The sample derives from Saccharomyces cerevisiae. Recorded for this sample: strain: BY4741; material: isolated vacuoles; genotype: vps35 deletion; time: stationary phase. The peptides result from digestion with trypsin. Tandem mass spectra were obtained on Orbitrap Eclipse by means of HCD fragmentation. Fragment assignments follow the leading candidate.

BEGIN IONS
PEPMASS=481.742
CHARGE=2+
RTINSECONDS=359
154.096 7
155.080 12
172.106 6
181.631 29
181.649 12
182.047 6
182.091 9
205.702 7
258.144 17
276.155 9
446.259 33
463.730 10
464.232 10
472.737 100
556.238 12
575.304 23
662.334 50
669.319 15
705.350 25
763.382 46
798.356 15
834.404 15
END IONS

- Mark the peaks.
  y2 at 276.155, y4 at 446.259, y5 at 575.304, y6 at 662.334, y7 at 763.382, y2-H2O at 258.144, b2-H2O at 182.091, b6-H2O at 556.238, b7-H2O at 669.319, b8-H2O at 798.356, a2 at 172.106, prec-H2O 2+ at 472.737

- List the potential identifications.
  1. QATSEGLEK - confident